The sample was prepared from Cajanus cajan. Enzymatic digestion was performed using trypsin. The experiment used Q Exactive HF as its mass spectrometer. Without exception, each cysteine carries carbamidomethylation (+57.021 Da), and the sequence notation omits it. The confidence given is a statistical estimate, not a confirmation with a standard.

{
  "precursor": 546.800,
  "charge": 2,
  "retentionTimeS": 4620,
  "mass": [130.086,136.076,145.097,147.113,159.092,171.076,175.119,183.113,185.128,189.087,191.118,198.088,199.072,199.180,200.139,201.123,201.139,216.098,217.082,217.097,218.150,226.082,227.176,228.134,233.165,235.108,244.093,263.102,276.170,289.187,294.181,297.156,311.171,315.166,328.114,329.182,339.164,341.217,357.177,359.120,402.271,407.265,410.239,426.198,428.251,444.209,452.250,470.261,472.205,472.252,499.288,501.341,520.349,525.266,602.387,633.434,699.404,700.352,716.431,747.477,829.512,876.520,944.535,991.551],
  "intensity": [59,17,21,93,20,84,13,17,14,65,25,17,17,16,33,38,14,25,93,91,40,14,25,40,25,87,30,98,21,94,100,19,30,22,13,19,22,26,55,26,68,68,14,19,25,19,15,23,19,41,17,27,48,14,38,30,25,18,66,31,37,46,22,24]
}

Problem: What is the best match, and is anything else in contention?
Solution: TDENILLFK (99%)

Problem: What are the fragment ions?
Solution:
130.086,y1-NH3
147.113,y1
189.087,a2
199.072,b2-H2O
217.082,b2
276.170,y2-H2O
294.181,y2
328.114,b3-H2O
339.164,internal-ENI-H2O
341.217,internal-NIL
357.177,internal-ENI
359.120,internal-DEN
407.265,y3
470.261,internal-ENIL
472.205,internal-DENI
520.349,y4
633.434,y5
747.477,y6
876.520,y7
991.551,y8

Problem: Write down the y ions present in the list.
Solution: y1, y2, y3, y4, y5, y6, y7 and y8.